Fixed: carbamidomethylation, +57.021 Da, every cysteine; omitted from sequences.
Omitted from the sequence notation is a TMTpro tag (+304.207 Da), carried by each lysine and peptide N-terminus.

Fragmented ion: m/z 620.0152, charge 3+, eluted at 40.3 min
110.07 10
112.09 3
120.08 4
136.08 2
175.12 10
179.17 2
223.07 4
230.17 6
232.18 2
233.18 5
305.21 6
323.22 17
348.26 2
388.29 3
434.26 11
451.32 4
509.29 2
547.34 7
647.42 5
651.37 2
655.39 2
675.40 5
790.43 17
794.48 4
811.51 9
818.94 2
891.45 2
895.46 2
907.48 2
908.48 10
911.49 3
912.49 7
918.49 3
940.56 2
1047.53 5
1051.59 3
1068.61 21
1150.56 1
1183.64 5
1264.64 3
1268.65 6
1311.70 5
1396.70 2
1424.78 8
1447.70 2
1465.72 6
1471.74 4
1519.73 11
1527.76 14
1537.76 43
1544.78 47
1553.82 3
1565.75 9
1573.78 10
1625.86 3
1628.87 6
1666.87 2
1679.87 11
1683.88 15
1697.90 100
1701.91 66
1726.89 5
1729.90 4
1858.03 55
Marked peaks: y1 +R (175.12), y4 +FGK (811.51), y5 +E (940.56), y6 +Q (1068.61), y7 +D (1183.64), y8 +Q (1311.70), y9 +L (1424.78), b1 +E (434.26), b2 +L (547.34), b3 +Q (675.40), b4 +D (790.43), b5 +Q (918.49), b6 +E (1047.53), y4-NH3 (794.48), y6-NH3 (1051.59), prec (1858.03), immonium R-NH3 (112.09), immonium F (120.08), whole tag (305.21)
Interpretation: ELQDQEFGKR, probability 0.99
PTMs: only the fixed ones
Formula: C69[13C]14H134N18[15N]4O25
Theoretical neutral mass: 1857.0242 Da
Mass error: -0.2 ppm
Species: Rattus norvegicus
Neutral mass: 1857.024 Da

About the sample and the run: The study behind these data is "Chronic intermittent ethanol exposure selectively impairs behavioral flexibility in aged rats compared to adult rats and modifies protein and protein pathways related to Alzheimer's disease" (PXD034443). Species sampled: Rattus norvegicus. The sample: material: hippocampus; time: aged (70 weeks old at start); tmt mix: ethanol gavage and water gavage rats; fraction: 20. Digest: trypsin. Data were collected on Q Exactive HF.